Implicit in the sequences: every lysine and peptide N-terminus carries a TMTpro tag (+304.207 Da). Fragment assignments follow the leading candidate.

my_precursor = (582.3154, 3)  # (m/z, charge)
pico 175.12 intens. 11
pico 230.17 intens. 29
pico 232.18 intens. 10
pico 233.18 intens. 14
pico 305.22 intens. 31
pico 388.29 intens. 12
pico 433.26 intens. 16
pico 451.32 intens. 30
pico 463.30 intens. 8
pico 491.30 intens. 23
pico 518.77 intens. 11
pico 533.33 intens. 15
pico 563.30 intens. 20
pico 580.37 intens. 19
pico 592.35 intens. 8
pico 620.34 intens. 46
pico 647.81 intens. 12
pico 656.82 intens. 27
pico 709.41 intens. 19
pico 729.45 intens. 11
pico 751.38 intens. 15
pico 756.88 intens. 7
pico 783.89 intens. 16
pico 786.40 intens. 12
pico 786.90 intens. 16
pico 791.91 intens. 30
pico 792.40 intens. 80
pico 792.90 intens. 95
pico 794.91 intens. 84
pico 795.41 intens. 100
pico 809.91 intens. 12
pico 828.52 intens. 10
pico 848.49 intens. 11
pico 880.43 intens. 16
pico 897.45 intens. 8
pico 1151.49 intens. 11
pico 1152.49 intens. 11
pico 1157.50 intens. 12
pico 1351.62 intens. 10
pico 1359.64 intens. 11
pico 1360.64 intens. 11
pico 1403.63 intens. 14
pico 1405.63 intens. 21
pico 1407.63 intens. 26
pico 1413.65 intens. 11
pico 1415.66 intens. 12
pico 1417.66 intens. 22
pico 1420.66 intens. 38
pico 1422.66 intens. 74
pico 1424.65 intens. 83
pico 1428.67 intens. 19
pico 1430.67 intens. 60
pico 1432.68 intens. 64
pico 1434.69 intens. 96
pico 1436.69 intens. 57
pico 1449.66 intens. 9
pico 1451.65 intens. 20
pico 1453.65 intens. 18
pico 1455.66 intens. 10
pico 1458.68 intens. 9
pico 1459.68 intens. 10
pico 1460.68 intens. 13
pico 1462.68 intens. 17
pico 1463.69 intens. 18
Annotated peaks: y1 = 451.32 | y2 = 580.37 | y3 = 709.41 | y4++ = 433.26 | y6++ = 563.30 | b1 = 491.30 | b2 = 620.34 | b3 = 751.38 | b4 = 880.43 | b5++ = 518.77 | b7++ = 647.81 | y4-NH3 = 848.49 | a1 = 463.30 | a2 = 592.35 | tag ion = 305.22
Best candidate: WEMEREEK (confident)
Calculated mass: 1743.9111 Da; Precursor error: +7.6 ppm; Share of listed intensity explained: 17%; Bond coverage: 7 of 7; Source protein: GRIP1-associated protein 1 (Gripap1, Q8VD04); Position in protein: 192-199; Species: Mus musculus

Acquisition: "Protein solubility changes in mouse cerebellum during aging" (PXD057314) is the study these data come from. Organism: Mus musculus. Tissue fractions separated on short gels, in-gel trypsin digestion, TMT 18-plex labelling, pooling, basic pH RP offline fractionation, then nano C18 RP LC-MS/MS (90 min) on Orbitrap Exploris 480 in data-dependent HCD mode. Sample conditions: run type: fraction series; material: cerebellum; fraction: 64. Proteolysis: trypsin. Instrument: Orbitrap Exploris 480 (fragmentation by HCD).